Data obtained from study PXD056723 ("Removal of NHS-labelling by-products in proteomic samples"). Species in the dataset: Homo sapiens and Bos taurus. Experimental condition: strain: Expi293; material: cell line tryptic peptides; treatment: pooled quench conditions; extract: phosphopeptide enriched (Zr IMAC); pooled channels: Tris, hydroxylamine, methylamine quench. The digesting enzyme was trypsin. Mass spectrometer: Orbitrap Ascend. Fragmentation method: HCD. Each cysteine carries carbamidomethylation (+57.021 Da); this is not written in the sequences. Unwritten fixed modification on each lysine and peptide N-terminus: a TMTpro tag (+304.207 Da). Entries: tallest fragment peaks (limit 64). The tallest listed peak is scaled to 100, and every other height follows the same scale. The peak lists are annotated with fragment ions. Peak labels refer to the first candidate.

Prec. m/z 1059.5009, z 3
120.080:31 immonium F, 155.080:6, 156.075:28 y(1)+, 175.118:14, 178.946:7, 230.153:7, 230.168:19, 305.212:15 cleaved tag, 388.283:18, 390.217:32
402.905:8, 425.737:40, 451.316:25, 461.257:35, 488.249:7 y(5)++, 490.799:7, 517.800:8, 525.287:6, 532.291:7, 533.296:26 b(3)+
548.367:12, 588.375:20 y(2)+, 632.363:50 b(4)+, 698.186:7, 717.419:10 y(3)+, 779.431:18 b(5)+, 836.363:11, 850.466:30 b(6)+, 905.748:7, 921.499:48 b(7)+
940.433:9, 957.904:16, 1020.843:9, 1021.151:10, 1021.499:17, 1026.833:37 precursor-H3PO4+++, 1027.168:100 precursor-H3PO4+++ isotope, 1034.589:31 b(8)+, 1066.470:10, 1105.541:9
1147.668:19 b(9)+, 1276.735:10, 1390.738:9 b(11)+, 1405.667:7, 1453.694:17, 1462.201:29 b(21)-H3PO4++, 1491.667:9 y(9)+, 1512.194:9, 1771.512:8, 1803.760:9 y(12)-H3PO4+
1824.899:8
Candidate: GGNVFAALIQDQS[Phospho]EEEEEEEKH
How sure: 0.99
Monoisotopic mass: 3175.4844 Da
Precursor mass error: -1.1 ppm
Explained intensity: 56%
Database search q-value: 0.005
Neutral mass: 3175.481 Da
Cleavage: one end was not made by the enzyme
Residues whose order the peaks leave open: G1-N3, Q10-D11, Q12-S13